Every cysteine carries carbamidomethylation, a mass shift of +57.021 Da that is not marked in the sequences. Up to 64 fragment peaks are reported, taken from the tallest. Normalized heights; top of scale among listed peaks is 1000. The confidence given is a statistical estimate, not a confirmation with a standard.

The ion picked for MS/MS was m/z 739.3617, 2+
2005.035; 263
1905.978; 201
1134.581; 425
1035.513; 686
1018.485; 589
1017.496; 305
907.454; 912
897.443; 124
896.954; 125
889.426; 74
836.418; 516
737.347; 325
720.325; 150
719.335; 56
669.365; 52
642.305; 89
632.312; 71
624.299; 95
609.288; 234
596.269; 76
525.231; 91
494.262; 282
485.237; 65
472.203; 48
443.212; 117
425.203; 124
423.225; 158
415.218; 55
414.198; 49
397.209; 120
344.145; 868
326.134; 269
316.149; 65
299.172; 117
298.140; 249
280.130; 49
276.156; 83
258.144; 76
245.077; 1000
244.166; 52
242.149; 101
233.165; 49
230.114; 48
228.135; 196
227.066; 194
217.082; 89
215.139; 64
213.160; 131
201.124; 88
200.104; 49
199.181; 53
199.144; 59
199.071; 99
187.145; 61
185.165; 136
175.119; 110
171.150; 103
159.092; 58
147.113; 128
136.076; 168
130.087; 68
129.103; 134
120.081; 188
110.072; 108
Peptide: EDVVQAVQDAFEK (99%)
Mods: none; Formula: C64H100N16O24; Precursor error: -0.5 ppm; Explained intensity: 75%; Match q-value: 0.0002; Protein match: Transport protein USO1 (SMACR_09359, A0A8S8ZFR5); Position in protein: 643-655; Precursor neutral mass: 1476.709 Da; Order taken from the database: E1-D2
Identified fragments:
ion	m/z
Imm-F	120.081
y1-H2O	129.103
y1-NH3	130.087
y1	147.113
internal VV-CO	171.150
internal VV	199.144
internal QA	200.104
a2	217.082
b2-H2O	227.066
internal VQ	228.135
b2	245.077
y2-H2O	258.144
y2	276.156
internal VQA	299.172
a3	316.149
b3-H2O	326.134
b3	344.145
internal AVQD	414.198
a4	415.218
y3	423.225
b4-H2O	425.203
b4	443.212
y4	494.262
y5	609.288
b6-H2O	624.299
b6	642.305
y6-H2O	719.335
y6-NH3	720.325
y6	737.347
y7	836.418
y8	907.454
y9-H2O	1017.496
y9-NH3	1018.485
y9	1035.513
y10	1134.581

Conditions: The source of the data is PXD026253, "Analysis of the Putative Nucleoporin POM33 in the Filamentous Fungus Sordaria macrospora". Organism: Sordaria macrospora. Sample conditions: material: mycelium; medium: biomalt maize medium (BMM), liquid; time: 3 days growth; extract: anti-TagRFP-T pulldown, in-gel tryptic digest. Digest: trypsin. MS/MS acquired on Q Exactive HF. Multiply charged fragments may be listed at their singly charged m/z, since the data were charge-deconvoluted.